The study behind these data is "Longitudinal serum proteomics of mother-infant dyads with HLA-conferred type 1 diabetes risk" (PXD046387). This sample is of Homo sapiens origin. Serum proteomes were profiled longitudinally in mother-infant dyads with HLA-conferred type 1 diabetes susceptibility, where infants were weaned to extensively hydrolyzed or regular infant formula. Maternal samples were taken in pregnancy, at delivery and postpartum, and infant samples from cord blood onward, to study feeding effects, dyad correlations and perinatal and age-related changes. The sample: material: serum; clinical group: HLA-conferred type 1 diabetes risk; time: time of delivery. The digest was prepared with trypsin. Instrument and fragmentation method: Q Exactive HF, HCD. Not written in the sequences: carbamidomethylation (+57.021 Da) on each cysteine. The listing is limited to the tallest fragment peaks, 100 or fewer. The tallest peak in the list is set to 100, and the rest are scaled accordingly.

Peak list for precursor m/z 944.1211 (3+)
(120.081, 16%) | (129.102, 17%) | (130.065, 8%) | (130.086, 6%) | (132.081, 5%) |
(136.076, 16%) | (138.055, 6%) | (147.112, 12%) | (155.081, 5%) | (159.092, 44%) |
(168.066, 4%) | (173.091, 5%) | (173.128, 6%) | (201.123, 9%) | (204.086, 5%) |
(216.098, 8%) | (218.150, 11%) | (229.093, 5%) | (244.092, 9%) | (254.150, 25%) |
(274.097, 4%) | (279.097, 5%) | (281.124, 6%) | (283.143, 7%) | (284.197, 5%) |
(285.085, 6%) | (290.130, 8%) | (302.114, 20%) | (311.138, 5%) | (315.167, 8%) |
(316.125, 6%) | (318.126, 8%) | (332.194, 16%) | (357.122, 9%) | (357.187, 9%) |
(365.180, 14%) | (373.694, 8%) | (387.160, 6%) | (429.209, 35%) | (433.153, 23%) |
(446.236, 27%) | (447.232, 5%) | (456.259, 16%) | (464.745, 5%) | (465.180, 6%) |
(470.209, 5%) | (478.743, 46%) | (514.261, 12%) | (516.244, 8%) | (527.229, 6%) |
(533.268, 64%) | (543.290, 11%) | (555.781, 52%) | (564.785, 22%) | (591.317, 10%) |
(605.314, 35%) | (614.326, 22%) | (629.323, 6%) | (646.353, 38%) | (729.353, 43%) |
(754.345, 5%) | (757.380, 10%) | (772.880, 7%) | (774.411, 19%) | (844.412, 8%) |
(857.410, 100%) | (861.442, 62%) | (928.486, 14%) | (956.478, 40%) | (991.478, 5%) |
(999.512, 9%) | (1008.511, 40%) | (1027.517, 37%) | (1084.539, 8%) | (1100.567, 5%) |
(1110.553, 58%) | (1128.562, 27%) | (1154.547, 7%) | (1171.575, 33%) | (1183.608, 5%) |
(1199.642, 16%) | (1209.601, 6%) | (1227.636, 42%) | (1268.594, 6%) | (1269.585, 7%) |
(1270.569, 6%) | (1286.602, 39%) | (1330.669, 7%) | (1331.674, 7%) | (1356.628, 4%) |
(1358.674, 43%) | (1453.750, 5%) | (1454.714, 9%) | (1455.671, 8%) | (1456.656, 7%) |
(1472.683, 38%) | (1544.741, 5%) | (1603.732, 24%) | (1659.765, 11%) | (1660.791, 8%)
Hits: {"RAEVSADQVATVMWDYFSQLSNNAK": "99%"}
Mods: none
Molecular formula: C123H188N34O41S
Precursor mass error: +0.8 ppm
Intensity explained: 86%
Bonds covered: 22 of 24
Organism: Homo sapiens
Measured neutral mass: 2829.341 Da
Peaks accounted for: 147.11 (y1 +K) | 218.15 (y2 +A) | 332.19 (y3 +N) | 446.24 (y4 +N) | 533.27 (y5 +S) | 646.35 (y6 +L) | 774.41 (y7 +Q) | 861.44 (y8 +S) | 1008.51 (y9 +F) | 1171.58 (y10 +Y) | 1286.60 (y11 +D) | 1472.68 (y12 +W) | 1603.73 (y13 +M) | 357.19 (b3 +RAE) | 456.26 (b4 +V) | 543.29 (b5 +S) | 614.33 (b6 +A) | 729.35 (b7 +D) | 365.18 (b7++) | 857.41 (b8 +Q) | 429.21 (b8++) | 956.48 (b9 +V) | 478.74 (b9++) | 1027.52 (b10 +A) | 514.26 (b10++) | 1128.56 (b11 +T) | 564.79 (b11++) | 1227.64 (b12 +V) | 1358.67 (b13 +M) | 1544.74 (b14 +W) | 772.88 (b14++) | 129.10 (y1-H2O) | 130.09 (y1-NH3) | 201.12 (y2-NH3) | 315.17 (y3-NH3) | 516.24 (y5-NH3) | 629.32 (y6-NH3) | 757.38 (y7-NH3) | 844.41 (y8-NH3) | 991.48 (y9-NH3) | 1154.55 (y10-NH3) | 1268.59 (y11-H2O) | 1269.59 (y11-NH3) | 1110.55 (b11-H2O) | 555.78 (b11-H2O++) | 605.31 (b12-H2O++) | 928.49 (a9) | 1100.57 (a11) | 1199.64 (a12) | 155.08 (internal-AT-H2O) | 173.09 (internal-AT) | 216.10 (internal-SQ) | 229.09 (internal-NN) | 244.09 (internal-DQ) | 279.10 (internal-DY) | 283.14 (internal-YF-CO) | 290.13 (internal-MW-CO) | 302.11 (internal-WD) | 311.14 (internal-YF) | 316.13 (internal-SNN) | 318.13 (internal-MW) | 387.16 (internal-SNNA) | 433.15 (internal-MWD) | 465.18 (internal-WDY) | 120.08 (immonium F) | 136.08 (immonium Y) | 159.09 (immonium W)